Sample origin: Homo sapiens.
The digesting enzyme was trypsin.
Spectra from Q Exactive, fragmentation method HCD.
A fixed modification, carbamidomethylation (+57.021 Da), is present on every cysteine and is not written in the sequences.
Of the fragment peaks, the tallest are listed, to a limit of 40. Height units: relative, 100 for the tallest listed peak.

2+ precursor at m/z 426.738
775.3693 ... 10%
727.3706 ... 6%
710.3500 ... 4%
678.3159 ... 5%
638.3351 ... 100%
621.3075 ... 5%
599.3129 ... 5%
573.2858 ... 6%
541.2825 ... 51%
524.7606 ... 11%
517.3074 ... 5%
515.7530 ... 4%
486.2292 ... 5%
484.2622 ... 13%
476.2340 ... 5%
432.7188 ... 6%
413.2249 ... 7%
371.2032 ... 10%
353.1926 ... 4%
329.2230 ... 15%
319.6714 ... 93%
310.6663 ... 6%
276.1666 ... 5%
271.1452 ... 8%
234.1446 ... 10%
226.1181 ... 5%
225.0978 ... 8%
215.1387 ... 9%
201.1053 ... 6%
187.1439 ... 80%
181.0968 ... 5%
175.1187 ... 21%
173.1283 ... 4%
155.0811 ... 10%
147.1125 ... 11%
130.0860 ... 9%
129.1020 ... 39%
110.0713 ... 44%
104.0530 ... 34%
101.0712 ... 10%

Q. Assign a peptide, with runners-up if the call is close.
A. TLPGAHTR 99%

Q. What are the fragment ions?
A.
- immonium H, 110.0713
- int(PG), 155.0811
- y1, 175.1187
- a2, 187.1439
- b2, 215.1387
- int(PGA), 226.1181
- y5++, 271.1452
- y2, 276.1666
- y6-H2O++, 310.6663
- y6++, 319.6714
- y3, 413.2249
- y4, 484.2622
- y5, 541.2825
- y6-NH3, 621.3075
- y6, 638.3351
Probable second peptide in the scan: MPPSHQLDHSK, charge 3, m/z 426.21; its peaks: y1 147.1125, y2 234.1446, y3 371.2032, y4 486.2292, y5 599.3129, y6 727.3706